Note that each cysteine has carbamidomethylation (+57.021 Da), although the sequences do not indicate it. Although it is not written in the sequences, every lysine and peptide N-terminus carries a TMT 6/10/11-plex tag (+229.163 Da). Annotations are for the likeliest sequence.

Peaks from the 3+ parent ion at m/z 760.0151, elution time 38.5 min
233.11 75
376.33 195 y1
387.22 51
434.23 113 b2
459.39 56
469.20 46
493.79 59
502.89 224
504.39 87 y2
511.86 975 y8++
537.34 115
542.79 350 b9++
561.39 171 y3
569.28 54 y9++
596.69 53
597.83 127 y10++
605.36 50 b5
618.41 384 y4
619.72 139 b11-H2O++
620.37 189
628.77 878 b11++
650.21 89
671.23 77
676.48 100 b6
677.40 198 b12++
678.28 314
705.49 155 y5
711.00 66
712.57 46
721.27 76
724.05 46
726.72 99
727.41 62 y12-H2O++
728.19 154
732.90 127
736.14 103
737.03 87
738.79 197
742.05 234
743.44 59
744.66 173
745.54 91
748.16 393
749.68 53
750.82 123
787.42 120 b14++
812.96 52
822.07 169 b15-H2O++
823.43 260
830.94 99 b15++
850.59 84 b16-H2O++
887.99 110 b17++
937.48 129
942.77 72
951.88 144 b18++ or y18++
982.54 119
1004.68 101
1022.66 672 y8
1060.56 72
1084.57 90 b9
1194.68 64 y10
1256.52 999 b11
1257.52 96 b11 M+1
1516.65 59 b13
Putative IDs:
1. M(ox)GGGGAMNM(diox)GDPYGSGGQK	0.40
2. M(ox)GGGGAM(diox)NMGDPYGSGGQK	0.30
3. MGGGGAM(ox)NM(diox)GDPYGSGGQK	0.15
Organism: Homo sapiens; Precursor neutral mass: 2277.023 Da

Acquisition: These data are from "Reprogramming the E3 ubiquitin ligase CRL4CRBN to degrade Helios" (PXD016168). The analysed material came from Homo sapiens. Experimental condition: run type: fraction series; strain: Jurkat; material: cells; health: T-cell acute lymphoblastic leukemia cell line; time: 4 hours; tmt channels: vehicle (DMSO) x3, ALV1 1 µM, ALV2 1 µM; fraction: 13. The digesting enzyme was trypsin. Run on Orbitrap Fusion Lumos, fragmented with CID. The fragment scans are low resolution (about ±0.5 m/z).